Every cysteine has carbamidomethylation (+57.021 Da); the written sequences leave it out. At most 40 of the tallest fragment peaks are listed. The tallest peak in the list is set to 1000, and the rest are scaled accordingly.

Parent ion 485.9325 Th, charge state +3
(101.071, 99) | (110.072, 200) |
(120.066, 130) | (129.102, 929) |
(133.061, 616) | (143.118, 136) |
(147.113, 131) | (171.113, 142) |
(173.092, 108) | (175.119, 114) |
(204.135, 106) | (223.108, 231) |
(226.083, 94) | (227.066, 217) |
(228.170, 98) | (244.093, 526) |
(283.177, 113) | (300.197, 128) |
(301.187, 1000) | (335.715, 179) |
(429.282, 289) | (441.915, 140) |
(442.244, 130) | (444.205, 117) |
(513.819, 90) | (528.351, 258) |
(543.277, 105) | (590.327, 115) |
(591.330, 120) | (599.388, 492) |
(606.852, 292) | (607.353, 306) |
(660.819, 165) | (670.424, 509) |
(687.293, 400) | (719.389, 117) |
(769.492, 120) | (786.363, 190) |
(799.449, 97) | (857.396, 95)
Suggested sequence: DQADKEVAAVKPGK - 0.99
PTMs: none
Calculated mass: 1454.7729 Da
Error: +1.9 ppm
Protein: DUF2059 domain-containing protein (C7S16_1635, A0AAW9D581)
Observed mass: 1454.776 Da
What each peak is: 101.071 = imm Q | 129.102 = y1-H2O | 143.118 = int VA-CO | 147.113 = y1 | 171.113 = int VA | 204.135 = y2 | 226.083 = b2-H2O | 227.066 = b2-NH3 | 228.170 = int VK | 244.093 = b2 | 283.177 = y3-H2O | 300.197 = y6^2 | 301.187 = y3 | 335.715 = y7^2 | 429.282 = y4 | 513.819 = y10^2 | 528.351 = y5 | 599.388 = y6 | 606.852 = y12^2 | 607.353 = y12^2 iso1 | 670.424 = y7 | 687.293 = b6 | 769.492 = y8 | 786.363 = b7 | 857.396 = b8

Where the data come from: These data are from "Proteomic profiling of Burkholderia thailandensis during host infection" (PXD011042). Species in the dataset: Homo sapiens and Burkholderia thailandensis. The sample: extract: total lysate (input); fraction: gel band 10. Proteolytic enzyme: trypsin. Measured on Q Exactive.